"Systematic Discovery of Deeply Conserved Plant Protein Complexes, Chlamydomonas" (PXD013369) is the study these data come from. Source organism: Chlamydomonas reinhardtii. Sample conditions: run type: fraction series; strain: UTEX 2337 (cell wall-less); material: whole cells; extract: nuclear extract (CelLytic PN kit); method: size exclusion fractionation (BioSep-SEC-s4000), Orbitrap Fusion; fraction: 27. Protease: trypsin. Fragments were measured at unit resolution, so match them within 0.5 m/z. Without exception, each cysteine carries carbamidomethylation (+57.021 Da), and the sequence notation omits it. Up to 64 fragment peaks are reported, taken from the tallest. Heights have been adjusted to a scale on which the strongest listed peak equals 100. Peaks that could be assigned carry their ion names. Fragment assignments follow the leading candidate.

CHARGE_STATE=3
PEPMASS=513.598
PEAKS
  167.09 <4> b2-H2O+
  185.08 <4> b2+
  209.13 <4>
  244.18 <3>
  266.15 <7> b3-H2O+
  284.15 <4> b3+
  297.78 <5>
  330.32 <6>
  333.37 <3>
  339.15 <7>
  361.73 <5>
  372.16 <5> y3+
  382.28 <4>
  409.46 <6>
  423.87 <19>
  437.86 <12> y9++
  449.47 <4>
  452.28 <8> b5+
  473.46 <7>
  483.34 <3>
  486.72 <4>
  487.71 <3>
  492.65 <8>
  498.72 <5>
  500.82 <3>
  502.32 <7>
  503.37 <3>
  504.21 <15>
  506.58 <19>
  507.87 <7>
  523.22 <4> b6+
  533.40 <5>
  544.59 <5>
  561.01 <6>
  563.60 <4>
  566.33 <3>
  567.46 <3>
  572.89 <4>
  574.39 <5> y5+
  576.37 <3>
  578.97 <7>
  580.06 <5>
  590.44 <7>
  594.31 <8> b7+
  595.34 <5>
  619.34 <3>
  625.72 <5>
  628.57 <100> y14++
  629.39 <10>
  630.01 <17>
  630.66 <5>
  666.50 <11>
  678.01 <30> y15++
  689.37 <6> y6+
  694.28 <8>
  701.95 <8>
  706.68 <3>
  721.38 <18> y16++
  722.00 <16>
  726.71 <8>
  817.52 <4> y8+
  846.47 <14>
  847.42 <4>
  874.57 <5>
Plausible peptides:
- PSVPAAAAGGADSDKPK	99%
Molecular formula: C65H107N19O24
Protein: Uncharacterized protein (CHLRE_17g712300v5, A0A2K3CPR2)
Position in protein: 808-824
Residues whose order the peaks leave open: P4-A5, G10-A11, S13-D14, K15-K17